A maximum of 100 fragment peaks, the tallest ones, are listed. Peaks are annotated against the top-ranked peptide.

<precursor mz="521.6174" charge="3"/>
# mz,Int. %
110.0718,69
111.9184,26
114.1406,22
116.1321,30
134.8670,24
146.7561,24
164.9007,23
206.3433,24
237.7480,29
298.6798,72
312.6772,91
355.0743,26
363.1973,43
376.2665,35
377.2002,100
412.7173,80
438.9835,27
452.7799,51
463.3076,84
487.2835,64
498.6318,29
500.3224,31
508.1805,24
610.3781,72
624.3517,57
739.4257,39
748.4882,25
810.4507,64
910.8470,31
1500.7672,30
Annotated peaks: y2 (463.3076) | y3 (610.3781) | y4 (739.4257) | y5 (810.4507) | b2 (487.2835) | b3 (624.3517) | b3++ (312.6772) | b4++ (377.2002) | b5++ (412.7173) | immonium H (110.0718)
Sequence: (+229.16)-WAHEAEFSK(+229.16), probability 0.99
Formula: C67[13C]8H109N15[15N]2O19
Monoisotopic mass: 1561.8295 Da
Matched intensity: 53%
Bonds covered: 6 of 8
Protein's organism: Mus musculus
Residues whose order the peaks leave open: W1-A2, S8-K9

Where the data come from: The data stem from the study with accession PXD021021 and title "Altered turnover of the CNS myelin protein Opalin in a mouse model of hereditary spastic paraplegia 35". Material from Mus musculus was analysed. Experimental condition: material: brain myelin; mixed conditions: wild type and FA2H knockout at 6, 13 and 17 months. For digestion, trypsin was used. Run on LTQ Orbitrap Velos. Multiply charged fragments may be listed at their singly charged m/z, since the data were charge-deconvoluted.